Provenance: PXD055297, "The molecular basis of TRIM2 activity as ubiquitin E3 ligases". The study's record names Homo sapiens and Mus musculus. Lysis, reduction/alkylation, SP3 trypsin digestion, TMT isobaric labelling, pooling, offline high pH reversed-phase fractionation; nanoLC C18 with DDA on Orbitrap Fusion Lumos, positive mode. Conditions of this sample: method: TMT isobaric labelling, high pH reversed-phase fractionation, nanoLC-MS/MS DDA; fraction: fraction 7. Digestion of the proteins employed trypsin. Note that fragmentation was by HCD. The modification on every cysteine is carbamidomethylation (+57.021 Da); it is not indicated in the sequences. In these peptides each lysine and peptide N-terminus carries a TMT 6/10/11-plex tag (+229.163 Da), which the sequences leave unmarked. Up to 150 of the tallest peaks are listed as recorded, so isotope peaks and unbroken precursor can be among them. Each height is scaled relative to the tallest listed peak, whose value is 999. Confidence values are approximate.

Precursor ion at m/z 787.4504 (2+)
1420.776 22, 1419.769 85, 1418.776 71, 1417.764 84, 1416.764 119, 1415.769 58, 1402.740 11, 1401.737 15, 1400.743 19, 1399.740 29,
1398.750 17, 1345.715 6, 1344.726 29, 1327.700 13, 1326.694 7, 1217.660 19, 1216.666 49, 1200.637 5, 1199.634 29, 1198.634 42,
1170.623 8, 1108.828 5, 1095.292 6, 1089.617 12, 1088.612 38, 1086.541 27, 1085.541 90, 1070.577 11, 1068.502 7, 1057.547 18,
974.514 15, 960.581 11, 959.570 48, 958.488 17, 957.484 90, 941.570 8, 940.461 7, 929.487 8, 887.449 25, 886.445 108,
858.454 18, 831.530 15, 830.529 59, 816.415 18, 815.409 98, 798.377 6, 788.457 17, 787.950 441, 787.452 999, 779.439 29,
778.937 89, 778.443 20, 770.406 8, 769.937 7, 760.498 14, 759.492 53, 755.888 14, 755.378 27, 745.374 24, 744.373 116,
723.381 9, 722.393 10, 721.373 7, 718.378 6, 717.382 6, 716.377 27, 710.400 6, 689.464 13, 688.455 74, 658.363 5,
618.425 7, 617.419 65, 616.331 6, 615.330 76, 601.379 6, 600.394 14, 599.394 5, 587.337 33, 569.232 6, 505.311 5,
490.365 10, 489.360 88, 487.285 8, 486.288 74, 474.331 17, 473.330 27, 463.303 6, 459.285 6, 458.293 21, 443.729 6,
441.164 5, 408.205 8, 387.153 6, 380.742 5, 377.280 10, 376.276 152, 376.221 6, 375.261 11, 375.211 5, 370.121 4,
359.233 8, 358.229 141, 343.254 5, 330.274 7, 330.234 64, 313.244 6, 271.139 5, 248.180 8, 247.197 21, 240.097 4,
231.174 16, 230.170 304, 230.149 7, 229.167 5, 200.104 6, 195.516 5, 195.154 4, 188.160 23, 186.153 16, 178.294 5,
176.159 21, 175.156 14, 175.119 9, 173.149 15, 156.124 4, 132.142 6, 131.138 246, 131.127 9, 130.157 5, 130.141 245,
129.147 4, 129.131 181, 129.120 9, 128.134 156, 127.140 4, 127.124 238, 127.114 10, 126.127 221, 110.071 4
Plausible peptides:
1. QQEEAAAQLK 0.99
Chemical formula: C62[13C]8H118N16[15N]2O22 | Mass error: -0.9 ppm | Bond coverage: 9 of 9 | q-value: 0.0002 | Species: Mus musculus | Neutral mass: 1572.886 Da
Annotation:
mz,ion
126.127,reporter
127.124,reporter
127.140,reporter
128.134,reporter
129.131,reporter
130.141,reporter
131.138,reporter
132.142,reporter 13C
200.104,int. AQ
230.170,whole tag
231.174,whole tag 13C
271.139,int. AAQ
330.234,a(1)
358.229,b(1)
359.233,b(1) 13C
376.276,y(1)
377.280,y(1) 13C
387.153,int. QEE
458.293,a(2)
486.288,b(2)
489.360,y(2)
490.365,y(2) 13C
587.337,a(3)
600.394,y(3)-NH3
615.330,b(3)
616.331,b(3) 13C
617.419,y(3)
618.425,y(3) 13C
688.455,y(4)
689.464,y(4) 13C
716.377,a(4)
717.382,a(4) 13C
744.373,b(4)
745.374,b(4) 13C
759.492,y(5)
760.498,y(5) 13C
778.443,parent-H2O++
778.937,parent-NH3++
779.439,parent-NH3++ 13C
787.452,parent++
787.950,parent++ 13C
788.457,parent++ 13C2
798.377,b(5)-NH3
815.409,b(5)
816.415,b(5) 13C
830.529,y(6)
831.530,y(6) 13C
858.454,a(6)
886.445,b(6)
887.449,b(6) 13C
929.487,a(7)
940.461,b(7)-NH3
941.570,y(7)-H2O
957.484,b(7)
958.488,b(7) 13C
959.570,y(7)
960.581,y(7) 13C
1057.547,a(8)
1085.541,b(8)
1086.541,b(8) 13C
1088.612,y(8)
1089.617,y(8) 13C
1170.623,a(9)
1198.634,b(9)
1199.634,b(9) 13C
1200.637,b(9) 13C2
1216.666,y(9)
1217.660,y(9) 13C